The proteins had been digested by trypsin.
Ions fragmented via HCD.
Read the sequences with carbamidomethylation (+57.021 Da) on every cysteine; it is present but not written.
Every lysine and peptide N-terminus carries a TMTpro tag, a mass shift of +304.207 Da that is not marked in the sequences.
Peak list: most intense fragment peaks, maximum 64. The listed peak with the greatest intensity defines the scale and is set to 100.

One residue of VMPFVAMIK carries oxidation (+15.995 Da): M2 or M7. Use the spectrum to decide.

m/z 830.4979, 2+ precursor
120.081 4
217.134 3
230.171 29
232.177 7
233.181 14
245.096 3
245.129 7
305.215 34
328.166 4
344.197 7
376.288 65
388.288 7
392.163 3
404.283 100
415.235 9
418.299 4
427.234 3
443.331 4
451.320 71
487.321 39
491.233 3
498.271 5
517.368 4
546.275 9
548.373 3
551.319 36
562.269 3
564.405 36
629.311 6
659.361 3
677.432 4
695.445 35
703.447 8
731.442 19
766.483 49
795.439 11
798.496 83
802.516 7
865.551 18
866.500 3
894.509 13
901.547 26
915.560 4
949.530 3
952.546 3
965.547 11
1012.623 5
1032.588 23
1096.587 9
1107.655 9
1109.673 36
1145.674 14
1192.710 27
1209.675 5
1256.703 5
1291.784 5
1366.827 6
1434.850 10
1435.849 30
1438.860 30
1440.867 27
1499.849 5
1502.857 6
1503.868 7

The modification is on M2: VM(+15.99)PFVAMIK. The ion evidence from b2 at 551.319, y4 at 766.483 and y7 at 1109.673 matches a modified M2 and not a modification on M7.

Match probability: 0.99
What each peak is:
imm F 120.08
internal-PF-CO 217.13
internal-M(+15.99)P 245.10
internal-PF 245.13
intact tag 305.22
internal-PFV 344.20
a1 376.29
internal-M(+15.99)PF 392.16
b1 404.28
internal-PFVA 415.24
y1 451.32
b2-CH4SO 487.32
internal-M(+15.99)PFV 491.23
internal-PFVAM 546.28
b2 551.32
y2 564.41
internal-PFVAMI 659.36
y3-H2O 677.43
y3 695.45
b4-CH4SO 731.44
y4 766.48
b4 795.44
precursor-CH4SO++ 798.50
y5 865.55
b5 894.51
b6-CH4SO 901.55
b6 965.55
y6 1012.62
b7-CH4SO 1032.59
b7 1096.59
y7 1109.67
b8-CH4SO 1145.67
y8-CH4SO 1192.71
b8 1209.68
y8 1256.70